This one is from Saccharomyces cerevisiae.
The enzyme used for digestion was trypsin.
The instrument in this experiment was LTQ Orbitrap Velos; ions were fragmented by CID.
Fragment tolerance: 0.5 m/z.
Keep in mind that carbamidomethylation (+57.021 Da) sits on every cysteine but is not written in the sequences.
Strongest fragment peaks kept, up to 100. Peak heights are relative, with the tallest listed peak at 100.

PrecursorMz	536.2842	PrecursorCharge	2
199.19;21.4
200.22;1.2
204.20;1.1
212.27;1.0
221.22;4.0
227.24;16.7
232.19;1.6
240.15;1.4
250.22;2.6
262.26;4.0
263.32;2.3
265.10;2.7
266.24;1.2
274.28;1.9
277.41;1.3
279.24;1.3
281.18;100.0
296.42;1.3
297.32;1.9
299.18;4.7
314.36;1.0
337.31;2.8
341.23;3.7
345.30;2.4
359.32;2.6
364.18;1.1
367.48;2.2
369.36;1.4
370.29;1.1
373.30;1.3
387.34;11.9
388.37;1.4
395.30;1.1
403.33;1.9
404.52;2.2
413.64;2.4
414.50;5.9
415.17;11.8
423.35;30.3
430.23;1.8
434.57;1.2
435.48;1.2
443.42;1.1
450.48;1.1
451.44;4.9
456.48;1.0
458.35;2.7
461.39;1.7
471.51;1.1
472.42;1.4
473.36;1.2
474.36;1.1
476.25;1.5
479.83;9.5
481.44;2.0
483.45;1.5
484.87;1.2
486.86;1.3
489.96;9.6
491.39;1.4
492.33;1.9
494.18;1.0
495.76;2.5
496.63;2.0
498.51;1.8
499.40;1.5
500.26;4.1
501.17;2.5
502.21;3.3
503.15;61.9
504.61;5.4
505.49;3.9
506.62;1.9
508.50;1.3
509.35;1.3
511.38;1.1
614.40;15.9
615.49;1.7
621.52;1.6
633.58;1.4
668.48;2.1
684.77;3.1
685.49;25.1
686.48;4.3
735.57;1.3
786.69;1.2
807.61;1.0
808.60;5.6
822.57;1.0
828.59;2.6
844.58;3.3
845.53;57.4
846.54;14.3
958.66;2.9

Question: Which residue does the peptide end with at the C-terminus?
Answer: K (lysine).

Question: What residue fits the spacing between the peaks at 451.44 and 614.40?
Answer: The match is tyrosine (Y): gap 162.96, residue mass 163.06.

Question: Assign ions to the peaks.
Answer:
199.19  a2
227.24  b2
250.22  y2
337.31  y3
359.32  a3
387.34  b3
388.37  b3+i
423.35  y7^2
451.44  y4
458.35  b4
479.83  y8^2
614.40  y5
615.49  y5+i
668.48  y6-NH3
685.49  y6
686.48  y6+i
845.53  y7
846.54  y7+i
958.66  y8

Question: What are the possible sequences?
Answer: ILCAYNSPK(+6)
Posterior probability: 0.99

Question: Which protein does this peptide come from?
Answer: Squalene epoxidase ERG1 (ERG1, P32476), residues 270 to 278.

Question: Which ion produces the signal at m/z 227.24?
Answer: The peak at m/z 227.24 comes from b2, that is, the first 2 residues (IL), charge 1+.

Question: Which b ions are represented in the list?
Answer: b2, b3 and b4.

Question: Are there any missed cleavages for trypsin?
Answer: No site was missed.